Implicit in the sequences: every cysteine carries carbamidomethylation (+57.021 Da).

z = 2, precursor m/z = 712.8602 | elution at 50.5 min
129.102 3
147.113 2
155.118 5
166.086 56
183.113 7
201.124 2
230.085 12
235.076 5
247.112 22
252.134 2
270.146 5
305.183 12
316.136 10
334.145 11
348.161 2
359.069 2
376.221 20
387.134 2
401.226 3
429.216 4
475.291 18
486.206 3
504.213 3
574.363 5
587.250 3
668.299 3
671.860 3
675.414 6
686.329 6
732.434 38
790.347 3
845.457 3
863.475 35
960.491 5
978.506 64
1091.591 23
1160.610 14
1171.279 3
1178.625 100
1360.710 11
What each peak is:
* 129.102 = y(1)-H2O
* 147.113 = y(1)
* 183.113 = b(2)-CH4SO
* 201.124 = internal SL
* 235.076 = internal M[Oxidation]S
* 247.112 = b(2)
* 270.146 = b(3)-CH4SO
* 305.183 = y(3)
* 316.136 = b(3)-H2O
* 334.145 = b(3)
* 348.161 = internal M[Oxidation]SL
* 376.221 = y(4)
* 429.216 = b(4)-H2O
* 475.291 = y(5)
* 574.363 = y(6)
* 675.414 = y(7)
* 686.329 = b(7)-CH4SO
* 732.434 = y(8)
* 845.457 = y(9)-H2O
* 863.475 = y(9)
* 960.491 = y(10)-H2O
* 978.506 = y(10)
* 1091.591 = y(11)
* 1160.610 = y(12)-H2O
* 1178.625 = y(12)
Candidate: VM[Oxidation]SLDMGTVVAGTK [99%]
Mods: oxidation on M2
Calculated monoisotopic mass: 1423.7051 Da
Backbone bonds with an ion: 11 of 13
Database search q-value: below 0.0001
Source protein: ATP-dependent Clp protease ATP-binding subunit ClpC (clpC, Q99W78)
Protein's organism: Staphylococcus aureus
Stretches of unproven order: V1-M2, G12-T13

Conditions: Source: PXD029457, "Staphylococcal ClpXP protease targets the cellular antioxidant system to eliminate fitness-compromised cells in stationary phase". Organism(s): Staphylococcus aureus. Protein cleavage by trypsin. Acquisition instrument: Orbitrap Fusion Lumos.